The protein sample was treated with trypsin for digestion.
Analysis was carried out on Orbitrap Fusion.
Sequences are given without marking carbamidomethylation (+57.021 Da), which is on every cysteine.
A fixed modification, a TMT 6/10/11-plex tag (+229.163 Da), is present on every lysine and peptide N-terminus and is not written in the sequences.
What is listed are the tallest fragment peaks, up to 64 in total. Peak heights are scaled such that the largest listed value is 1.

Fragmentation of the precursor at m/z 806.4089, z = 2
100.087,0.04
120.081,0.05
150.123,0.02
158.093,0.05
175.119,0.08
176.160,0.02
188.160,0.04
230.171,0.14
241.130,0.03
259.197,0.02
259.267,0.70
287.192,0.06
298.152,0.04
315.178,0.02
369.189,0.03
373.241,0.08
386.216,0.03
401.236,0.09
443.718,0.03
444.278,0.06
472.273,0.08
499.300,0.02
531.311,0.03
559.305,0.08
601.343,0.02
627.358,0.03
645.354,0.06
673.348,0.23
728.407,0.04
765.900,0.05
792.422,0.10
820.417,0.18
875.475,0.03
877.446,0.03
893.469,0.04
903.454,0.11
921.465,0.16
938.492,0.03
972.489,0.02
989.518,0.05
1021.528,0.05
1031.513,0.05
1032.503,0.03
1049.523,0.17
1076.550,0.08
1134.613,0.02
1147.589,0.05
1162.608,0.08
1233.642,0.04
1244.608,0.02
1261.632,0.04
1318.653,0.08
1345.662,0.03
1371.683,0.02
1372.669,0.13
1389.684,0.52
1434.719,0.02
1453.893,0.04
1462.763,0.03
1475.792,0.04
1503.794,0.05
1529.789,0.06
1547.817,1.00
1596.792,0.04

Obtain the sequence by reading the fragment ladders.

For the precursor at m/z 806.4089 in charge state 2+, the neutral mass is 1610.803 Da.

b ladder (N-terminus first), start = proton (1.007):
b1 287.192: +286.185 = G with the terminal +229.16
b2 401.236: +114.044 = N
b3 472.273: +71.037 = A
b4 559.305: +87.032 = S
b5 673.348: +114.043 = N
b6 820.417: +147.069 = F
b7 921.465: +101.048 = T
b8 1049.523: +128.058 = Q
b9 1162.608: +113.085 = L/I
b10 1233.642: +71.034 = A
(MH+ - H2O) less the final b ion: 360.16 = an unresolved gap

Combined: GNASNFTQLA[360.16]. These steps give only the mass of each gap. Read L as L or I.

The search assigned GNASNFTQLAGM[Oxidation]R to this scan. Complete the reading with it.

GM[Oxidation]R weighs 360.158, for the gap of 360.16.
The whole peptide comes to 1610.804 Da, against 1610.803 measured.

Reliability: confident, 99%
Fragment assignments: 175.119 -> y1 +R | 287.192 -> b1 +G | 401.236 -> b2 +N | 472.273 -> b3 +A | 559.305 -> b4 +S | 673.348 -> b5 +N | 820.417 -> b6 +F | 921.465 -> b7 +T | 1049.523 -> b8 +Q | 1162.608 -> b9 +L | 1233.642 -> b10 +A | 158.093 -> y1-NH3 | 315.178 -> y3-CH4SO | 386.216 -> y4-CH4SO | 499.300 -> y5-CH4SO | 627.358 -> y6-CH4SO | 728.407 -> y7-CH4SO | 875.475 -> y8-CH4SO | 989.518 -> y9-CH4SO | 1076.550 -> y10-CH4SO | 1147.589 -> y11-CH4SO | 1261.632 -> y12-CH4SO | 903.454 -> b7-H2O | 1031.513 -> b8-H2O | 1032.503 -> b8-NH3 | 259.197 -> a1 | 373.241 -> a2 | 444.278 -> a3 | 531.311 -> a4 | 645.354 -> a5 | 792.422 -> a6 | 893.469 -> a7 | 1021.528 -> a8 | 1134.613 -> a9 | 120.081 -> immonium F | 230.171 -> whole tag